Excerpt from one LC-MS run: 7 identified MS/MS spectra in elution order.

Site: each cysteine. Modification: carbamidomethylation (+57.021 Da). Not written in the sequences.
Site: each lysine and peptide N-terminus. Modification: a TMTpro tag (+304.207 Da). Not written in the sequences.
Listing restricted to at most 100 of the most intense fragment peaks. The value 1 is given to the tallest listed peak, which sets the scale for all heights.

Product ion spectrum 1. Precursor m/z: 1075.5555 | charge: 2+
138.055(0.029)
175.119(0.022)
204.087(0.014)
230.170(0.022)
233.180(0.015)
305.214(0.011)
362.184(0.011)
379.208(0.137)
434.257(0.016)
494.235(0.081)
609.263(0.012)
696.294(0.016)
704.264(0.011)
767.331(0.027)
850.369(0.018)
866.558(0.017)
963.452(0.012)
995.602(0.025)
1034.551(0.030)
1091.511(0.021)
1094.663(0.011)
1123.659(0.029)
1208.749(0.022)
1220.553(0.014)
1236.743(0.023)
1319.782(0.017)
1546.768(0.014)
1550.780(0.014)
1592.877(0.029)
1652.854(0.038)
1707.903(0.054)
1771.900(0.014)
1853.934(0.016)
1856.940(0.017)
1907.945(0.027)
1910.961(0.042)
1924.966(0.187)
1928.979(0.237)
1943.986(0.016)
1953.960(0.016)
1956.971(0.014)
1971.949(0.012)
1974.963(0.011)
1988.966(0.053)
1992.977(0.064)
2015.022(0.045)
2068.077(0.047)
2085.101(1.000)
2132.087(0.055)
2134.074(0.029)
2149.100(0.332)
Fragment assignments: y1 175.12; cleaved tag 305.21; y3-NH3 362.18; y3 379.21; b1 434.26; y4 494.24; y5 609.26; y6 696.29; y7 767.33; y8-CH4SO 850.37; b2 866.56; y9-CH4SO 963.45; b3 995.60; y10-CH4SO 1091.51; b4 1123.66; a5 1208.75; y11-CH4SO 1220.55; b5 1236.74; b6-CH4SO 1319.78; b9-CH4SO 1592.88; y12-CH4SO 1652.85; b10-CH4SO 1707.90; b10 1771.90
Potential peptides:
1. EKEQLM[Oxidation]ASDDFGR, high, 90%
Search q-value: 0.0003

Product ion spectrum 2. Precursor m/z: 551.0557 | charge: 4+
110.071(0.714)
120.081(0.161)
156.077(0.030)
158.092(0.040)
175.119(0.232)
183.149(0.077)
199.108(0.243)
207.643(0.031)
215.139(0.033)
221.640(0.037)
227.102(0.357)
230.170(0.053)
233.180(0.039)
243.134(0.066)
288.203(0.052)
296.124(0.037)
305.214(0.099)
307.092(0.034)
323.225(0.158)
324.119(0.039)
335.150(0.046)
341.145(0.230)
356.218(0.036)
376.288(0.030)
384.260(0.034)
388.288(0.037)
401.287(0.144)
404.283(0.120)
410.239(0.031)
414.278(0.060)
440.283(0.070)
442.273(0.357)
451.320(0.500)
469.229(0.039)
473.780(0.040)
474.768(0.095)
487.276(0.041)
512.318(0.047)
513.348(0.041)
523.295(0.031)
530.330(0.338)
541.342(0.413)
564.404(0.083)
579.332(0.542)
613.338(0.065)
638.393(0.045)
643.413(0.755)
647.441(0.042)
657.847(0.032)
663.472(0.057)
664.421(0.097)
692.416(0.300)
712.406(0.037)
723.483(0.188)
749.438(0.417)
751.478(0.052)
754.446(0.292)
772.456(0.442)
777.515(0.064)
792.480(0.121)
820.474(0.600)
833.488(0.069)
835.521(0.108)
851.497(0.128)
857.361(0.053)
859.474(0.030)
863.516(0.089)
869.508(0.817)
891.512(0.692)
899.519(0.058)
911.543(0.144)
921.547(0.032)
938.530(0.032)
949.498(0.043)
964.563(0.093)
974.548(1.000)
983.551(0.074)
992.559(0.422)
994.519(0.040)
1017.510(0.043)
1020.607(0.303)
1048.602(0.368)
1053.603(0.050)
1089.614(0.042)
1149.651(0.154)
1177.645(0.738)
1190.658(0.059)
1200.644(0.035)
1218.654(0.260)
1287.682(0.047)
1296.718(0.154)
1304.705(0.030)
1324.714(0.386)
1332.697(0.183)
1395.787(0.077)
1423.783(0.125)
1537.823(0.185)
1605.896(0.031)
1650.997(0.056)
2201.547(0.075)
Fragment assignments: imm. H 110.07; y1-NH3 158.09; y1 175.12; TP internal 199.11; EI-CO internal 215.14; b1^2 221.64; PE internal 227.10; EI internal 243.13; y2 288.20; cleaved tag 305.21; PEN internal 341.15; IEL internal 356.22; y3-NH3 384.26; y3 401.29; a1 414.28; b1 442.27; PEIE internal 469.23; y4-H2O 512.32; y4 530.33; b2 579.33; y5 643.41; b10-H2O^2 657.85; a3 664.42; b3 692.42; b4 749.44; y6-H2O 754.45; y6 772.46; a5 792.48; b5 820.47; y7-H2O 851.50; a6 863.52; y7 869.51; b6 891.51; a7 964.56; b7-H2O 974.55; y8 983.55; b7 992.56; b8 1089.61; a9 1190.66; b9-H2O 1200.64; b9 1218.65; a10 1304.71; b10 1332.70
Potential peptides:
1. HHLGAATPENPEIELLR, very high, 99%
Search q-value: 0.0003; Protein: RCG31143 (Mycbp, A6IS38)

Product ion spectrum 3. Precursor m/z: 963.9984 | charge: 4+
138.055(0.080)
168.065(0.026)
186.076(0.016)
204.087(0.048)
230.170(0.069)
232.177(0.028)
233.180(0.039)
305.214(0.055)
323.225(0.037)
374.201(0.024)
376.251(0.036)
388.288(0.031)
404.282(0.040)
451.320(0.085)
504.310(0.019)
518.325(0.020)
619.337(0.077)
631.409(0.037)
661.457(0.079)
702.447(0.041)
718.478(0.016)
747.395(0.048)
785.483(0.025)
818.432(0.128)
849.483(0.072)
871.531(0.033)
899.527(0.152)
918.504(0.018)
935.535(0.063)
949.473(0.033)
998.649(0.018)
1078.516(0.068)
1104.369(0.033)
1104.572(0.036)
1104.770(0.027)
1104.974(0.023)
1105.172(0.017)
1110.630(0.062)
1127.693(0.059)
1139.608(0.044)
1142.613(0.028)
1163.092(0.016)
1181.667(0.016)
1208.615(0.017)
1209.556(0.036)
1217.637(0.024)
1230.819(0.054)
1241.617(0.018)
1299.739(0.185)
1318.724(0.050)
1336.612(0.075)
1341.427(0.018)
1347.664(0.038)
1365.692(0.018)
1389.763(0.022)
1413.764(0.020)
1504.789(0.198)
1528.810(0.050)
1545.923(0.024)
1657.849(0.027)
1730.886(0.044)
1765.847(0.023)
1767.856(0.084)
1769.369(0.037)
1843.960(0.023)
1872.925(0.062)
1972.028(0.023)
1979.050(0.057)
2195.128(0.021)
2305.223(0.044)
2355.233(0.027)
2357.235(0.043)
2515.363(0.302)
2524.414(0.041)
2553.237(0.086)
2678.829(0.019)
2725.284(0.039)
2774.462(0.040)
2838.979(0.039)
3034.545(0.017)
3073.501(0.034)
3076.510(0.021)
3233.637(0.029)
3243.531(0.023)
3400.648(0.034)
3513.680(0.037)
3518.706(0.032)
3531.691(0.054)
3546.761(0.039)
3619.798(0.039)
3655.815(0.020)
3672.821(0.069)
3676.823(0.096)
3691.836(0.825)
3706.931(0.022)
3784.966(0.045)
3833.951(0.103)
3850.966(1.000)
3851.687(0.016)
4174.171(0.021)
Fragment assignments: cleaved tag 305.21; b1 376.25; y1 451.32; b2 504.31; b3 619.34; b5 747.40; b6 818.43; b7 949.47; y3 998.65; b8 1078.52; y4 1127.69; b16^2 1163.09; b9 1209.56; y6 1299.74; y9 1528.81; y10 1657.85
Potential peptides:
1. AQDGAAMEMQPLKSEEGGDGDEKDK, high, 90%
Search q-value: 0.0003; Protein: Plasma membrane calcium-transporting ATPase 1 (Atp2b1, P11505)

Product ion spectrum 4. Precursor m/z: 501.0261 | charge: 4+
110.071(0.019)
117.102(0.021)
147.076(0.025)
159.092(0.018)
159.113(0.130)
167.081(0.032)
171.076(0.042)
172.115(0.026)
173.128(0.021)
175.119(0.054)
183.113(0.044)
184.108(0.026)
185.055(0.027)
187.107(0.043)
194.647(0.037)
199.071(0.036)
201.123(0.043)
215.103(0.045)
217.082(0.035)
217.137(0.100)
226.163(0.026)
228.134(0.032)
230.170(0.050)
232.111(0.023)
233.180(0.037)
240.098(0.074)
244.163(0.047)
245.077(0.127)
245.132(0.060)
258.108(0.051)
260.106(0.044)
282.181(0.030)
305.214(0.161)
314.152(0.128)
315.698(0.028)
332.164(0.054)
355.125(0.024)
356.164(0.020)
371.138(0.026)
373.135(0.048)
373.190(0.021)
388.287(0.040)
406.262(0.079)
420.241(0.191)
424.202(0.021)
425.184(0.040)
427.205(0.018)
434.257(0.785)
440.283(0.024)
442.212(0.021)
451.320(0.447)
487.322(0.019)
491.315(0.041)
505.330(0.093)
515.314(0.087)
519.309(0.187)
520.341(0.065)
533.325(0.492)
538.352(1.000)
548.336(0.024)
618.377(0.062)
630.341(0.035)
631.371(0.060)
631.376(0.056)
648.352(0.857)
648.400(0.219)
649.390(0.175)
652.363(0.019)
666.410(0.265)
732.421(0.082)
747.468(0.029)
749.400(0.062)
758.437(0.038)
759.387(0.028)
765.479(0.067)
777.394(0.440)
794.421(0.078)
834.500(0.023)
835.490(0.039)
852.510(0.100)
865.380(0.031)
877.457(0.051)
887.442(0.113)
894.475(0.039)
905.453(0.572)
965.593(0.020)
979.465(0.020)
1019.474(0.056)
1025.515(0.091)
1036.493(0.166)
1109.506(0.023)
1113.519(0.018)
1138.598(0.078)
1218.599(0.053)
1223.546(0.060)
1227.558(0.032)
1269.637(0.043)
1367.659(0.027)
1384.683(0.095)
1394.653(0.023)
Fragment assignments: SV-CO internal 159.11; LS-CO internal 173.13; LS-H2O internal 183.11; SV internal 187.11; LS internal 201.12; VD internal 215.10; DE-CO internal 217.08; ML-CO internal 217.14; y1^2 226.16; VQ internal 228.13; QM-CO internal 232.11; EQ-H2O internal 240.10; DE internal 245.08; ML internal 245.13; EQ internal 258.11; QM internal 260.11; cleaved tag 305.21; MLS-H2O internal 314.15; MLS internal 332.16; DEQ-H2O internal 355.13; DEQ internal 373.14; QML internal 373.19; a1 406.26; b1 434.26; y1 451.32; a2 505.33; b2-H2O 515.31; y2-H2O 520.34; b2 533.33; y2 538.35; b3-H2O 630.34; b3 648.35; y3-H2O 648.40; y3 666.41; y4-H2O 747.47; a4 749.40; b4-H2O 759.39; y4 765.48; b4 777.39; y5-H2O 834.50; y5-NH3 835.49; y5 852.51; a5 877.46; b5-H2O 887.44; b5 905.45; y6 965.59; b6-NH3 1019.47; b6 1036.49; b8-H2O 1218.60
Potential peptides:
1. EVDEQMLSVQSK, very high, 99%
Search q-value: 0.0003; Protein: Tubulin beta chain (Tubb4a, A6KQR9)

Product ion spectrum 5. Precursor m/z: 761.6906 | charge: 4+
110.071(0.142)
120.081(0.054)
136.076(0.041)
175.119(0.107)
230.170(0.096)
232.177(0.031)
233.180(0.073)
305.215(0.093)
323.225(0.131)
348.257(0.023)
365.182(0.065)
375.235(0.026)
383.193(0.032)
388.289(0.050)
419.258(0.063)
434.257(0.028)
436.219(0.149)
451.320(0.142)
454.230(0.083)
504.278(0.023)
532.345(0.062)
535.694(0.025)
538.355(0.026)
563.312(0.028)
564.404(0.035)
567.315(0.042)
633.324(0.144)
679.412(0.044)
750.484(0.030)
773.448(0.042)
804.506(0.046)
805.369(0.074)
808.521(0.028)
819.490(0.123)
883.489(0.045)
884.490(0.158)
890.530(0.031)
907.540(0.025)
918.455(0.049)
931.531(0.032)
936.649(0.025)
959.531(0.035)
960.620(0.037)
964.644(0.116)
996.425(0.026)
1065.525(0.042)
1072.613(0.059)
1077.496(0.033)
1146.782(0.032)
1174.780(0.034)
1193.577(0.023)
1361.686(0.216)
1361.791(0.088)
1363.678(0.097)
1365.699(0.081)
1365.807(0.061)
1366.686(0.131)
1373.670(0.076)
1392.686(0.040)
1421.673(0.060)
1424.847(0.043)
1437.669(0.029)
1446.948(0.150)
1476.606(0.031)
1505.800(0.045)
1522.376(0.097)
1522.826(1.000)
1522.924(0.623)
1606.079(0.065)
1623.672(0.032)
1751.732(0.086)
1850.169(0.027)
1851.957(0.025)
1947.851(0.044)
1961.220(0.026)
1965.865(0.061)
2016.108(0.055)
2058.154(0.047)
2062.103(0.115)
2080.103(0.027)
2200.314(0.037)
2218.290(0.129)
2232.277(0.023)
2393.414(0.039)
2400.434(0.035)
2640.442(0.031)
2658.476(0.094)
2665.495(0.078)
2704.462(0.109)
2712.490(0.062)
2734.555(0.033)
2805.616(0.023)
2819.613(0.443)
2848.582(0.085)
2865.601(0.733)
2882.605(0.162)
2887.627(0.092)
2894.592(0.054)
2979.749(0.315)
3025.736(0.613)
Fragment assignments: imm. F 120.08; y1 175.12; cleaved tag 305.22; y3 375.24; b1 419.26; y4 504.28; b2 532.35; y5 633.32; y7 805.37; y8 918.46; a3 936.65; b3 964.64; y9 1065.53; a5 1146.78; b5 1174.78; y10 1193.58; y12-CH4SO 1373.67; y12 1437.67; precursor^2 1522.38; y13-H2O 1851.96; b9-H2O 1961.22; y15-CH4SO 2016.11; y15-H2O 2062.10; y15 2080.10; b13-H2O 2393.41
Potential peptides:
1. NLKPIKPM[Oxidation]QFLGDEETVR, high, 90%
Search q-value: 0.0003; Protein: Phosphoglycerate mutase 1 (Pgam1, P25113)

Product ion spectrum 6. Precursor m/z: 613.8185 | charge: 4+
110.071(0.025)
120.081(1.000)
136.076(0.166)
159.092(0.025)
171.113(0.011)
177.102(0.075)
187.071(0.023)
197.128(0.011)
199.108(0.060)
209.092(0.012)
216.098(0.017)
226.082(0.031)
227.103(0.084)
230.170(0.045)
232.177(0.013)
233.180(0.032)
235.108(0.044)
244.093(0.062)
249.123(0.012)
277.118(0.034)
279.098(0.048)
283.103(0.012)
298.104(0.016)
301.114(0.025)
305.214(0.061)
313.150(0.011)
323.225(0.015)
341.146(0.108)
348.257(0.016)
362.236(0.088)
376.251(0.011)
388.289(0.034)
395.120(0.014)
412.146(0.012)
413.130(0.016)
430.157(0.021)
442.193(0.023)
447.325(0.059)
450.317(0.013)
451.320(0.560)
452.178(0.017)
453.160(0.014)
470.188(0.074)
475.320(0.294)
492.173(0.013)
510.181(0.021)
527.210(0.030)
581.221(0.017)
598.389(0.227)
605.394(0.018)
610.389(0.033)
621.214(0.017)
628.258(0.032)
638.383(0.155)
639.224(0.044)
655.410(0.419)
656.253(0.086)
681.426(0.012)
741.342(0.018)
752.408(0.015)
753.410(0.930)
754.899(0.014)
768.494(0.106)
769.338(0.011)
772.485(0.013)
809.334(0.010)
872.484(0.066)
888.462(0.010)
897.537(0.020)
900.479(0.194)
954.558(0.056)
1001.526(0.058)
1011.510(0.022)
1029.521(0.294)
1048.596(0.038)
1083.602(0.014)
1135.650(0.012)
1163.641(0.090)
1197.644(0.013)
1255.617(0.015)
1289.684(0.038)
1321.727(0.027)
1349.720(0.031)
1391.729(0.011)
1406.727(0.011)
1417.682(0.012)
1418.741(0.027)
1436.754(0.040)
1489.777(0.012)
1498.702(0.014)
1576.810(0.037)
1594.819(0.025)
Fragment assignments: imm. F 120.08; imm. Y 136.08; LG internal 171.11; EG internal 187.07; EP-CO internal 199.11; EP-H2O internal 209.09; EN-CO internal 216.10; EN-H2O internal 226.08; EP internal 227.10; EN internal 244.09; FE-CO internal 249.12; FE internal 277.12; YD internal 279.10; NEG-H2O internal 283.10; NEG internal 301.11; cleaved tag 305.21; PEN internal 341.15; b1 362.24; ENEG internal 430.16; a2 447.33; y1 451.32; EPEN internal 470.19; b2 475.32; PENEG internal 527.21; y2 598.39; a3 610.39; b3 638.38; y3 655.41; PENEGE internal 656.25; b4 753.41; y4 768.49; a5 872.48; y5 897.54; b5 900.48; y6 954.56; a6 1001.53; b6-H2O 1011.51; b6 1029.52; y7 1083.60; y8 1197.64; b8 1255.62; b10 1498.70
Potential peptides:
1. GLYDFEPENEGELGFK, very high, 99%
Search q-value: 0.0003; Protein: Endophilin-A3 (Sh3gl3, O35180)

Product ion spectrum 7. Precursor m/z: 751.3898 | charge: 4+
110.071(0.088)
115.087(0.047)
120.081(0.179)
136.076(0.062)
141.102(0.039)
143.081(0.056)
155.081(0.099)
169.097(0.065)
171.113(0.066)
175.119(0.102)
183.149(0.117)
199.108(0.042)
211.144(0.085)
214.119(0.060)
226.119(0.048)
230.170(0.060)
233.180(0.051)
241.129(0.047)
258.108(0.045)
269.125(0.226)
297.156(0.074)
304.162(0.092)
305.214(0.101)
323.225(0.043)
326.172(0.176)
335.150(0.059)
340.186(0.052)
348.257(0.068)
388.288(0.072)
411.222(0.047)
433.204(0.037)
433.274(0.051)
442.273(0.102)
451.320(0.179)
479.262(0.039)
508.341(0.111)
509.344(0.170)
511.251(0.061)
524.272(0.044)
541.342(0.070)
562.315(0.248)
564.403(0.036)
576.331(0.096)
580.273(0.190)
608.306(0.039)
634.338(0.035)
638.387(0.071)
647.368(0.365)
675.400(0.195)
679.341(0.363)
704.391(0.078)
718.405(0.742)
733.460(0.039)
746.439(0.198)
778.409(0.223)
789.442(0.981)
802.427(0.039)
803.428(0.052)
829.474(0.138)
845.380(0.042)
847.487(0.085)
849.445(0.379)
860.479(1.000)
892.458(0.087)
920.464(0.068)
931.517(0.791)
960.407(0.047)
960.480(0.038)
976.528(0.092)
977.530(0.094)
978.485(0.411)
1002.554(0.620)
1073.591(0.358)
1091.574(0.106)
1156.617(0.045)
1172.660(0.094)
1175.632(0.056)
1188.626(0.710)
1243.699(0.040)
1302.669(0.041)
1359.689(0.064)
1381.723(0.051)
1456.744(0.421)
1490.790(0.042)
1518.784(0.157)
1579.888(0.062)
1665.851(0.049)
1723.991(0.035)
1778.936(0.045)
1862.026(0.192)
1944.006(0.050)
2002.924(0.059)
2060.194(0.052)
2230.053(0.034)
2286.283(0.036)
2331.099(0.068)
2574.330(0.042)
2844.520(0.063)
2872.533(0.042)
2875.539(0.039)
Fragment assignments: AA-CO internal 115.09; imm. F 120.08; AA internal 143.08; PG internal 155.08; AV internal 171.11; y1 175.12; PL-CO internal 183.15; PL internal 211.14; AAA internal 214.12; PGN internal 269.13; y2 304.16; cleaved tag 305.21; PLE internal 340.19; PLEA internal 411.22; y3 433.20; PGNPL internal 479.26; b3 576.33; y4 580.27; PGNPLE internal 608.31; b4 647.37; y5 679.34; b5 718.41; y6 778.41; b6 789.44; y7 849.45; b7 860.48; b8 931.52; y8-H2O 960.48; y8 978.49; b9 1002.55; b10 1073.59; y9 1091.57; b11 1172.66; y10 1188.63; b12 1243.70; y11 1302.67; y12 1359.69; y13 1456.74
Potential peptides:
1. EAAAAAAAAAVASSEPGNPLEAVVFEER, very high, 99%
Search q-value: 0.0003; Protein: Tyrosine 3-monooxygenase (Th, P04177)

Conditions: Sample: Rattus norvegicus. Experimental condition: material: hippocampus; time: aged (70 weeks old at start); tmt mix: ethanol gavage and water gavage rats; fraction: 18. Digestion: trypsin. The instrument used was Q Exactive HF.